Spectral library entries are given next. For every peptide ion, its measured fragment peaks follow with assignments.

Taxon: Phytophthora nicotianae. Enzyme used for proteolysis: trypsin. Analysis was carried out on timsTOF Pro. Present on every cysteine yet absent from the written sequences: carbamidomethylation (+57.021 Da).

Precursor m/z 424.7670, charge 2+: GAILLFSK
[227.18]=0.028 internal-IL
[233.17]=0.017
[235.15]=0.047
[253.17]=0.012
[261.16]=0.011 internal-LF
[323.12]=0.013
[329.24]=0.022
[340.26]=0.055 internal-ILL
[343.71]=0.015
[355.24]=0.020
[358.20]=0.012
[361.21]=0.018
[373.23]=0.031
[375.25]=0.022
[377.11]=0.010
[381.22]=0.231 y3
[384.60]=0.010
[391.12]=0.019
[392.25]=0.021
[401.30]=0.017
[410.87]=0.012
[426.92]=0.013
[436.17]=0.014
[467.28]=0.053
[468.32]=0.011 b5
[474.31]=0.021
[476.15]=0.011
[476.30]=0.017
[492.30]=0.039
[494.30]=0.562 y4
[495.75]=0.010
[496.31]=0.032
[500.31]=0.017
[506.29]=0.016
[515.34]=0.013
[517.34]=0.024
[540.28]=0.014
[560.23]=0.014
[571.38]=0.010
[573.39]=0.013
[576.25]=0.014
[589.36]=0.043
[598.30]=0.012
[602.34]=0.011
[605.36]=0.022
[607.38]=1.000 y5
[610.52]=0.018
[614.25]=0.016
[617.36]=0.016
[622.31]=0.012
[644.31]=0.015
[677.44]=0.010
[684.43]=0.022
[686.47]=0.028
[702.47]=0.022
[711.46]=0.011
[712.48]=0.016
[713.38]=0.010
[720.47]=0.490 y6
[734.43]=0.033
[735.37]=0.013
[738.43]=0.013
[829.40]=0.028
[1217.06]=0.018
Probability correct: 0.90

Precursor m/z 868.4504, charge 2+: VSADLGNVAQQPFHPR
[272.17]=0.012 y2
[640.29]=0.012 b7-NH3
[653.35]=0.055 y5
[756.39]=0.020 b8
[781.41]=0.026 y6
[909.47]=0.016 y7
[955.49]=0.015 b10
[980.51]=0.038 y8
[1079.58]=0.015 y9
[1083.55]=0.014 b11
[1250.64]=0.022 y11
[1363.72]=0.028 y12
[1464.74]=0.013
[1636.80]=0.012
[1718.87]=0.061
[1735.89]=1.000 precursor
Probability correct: 0.99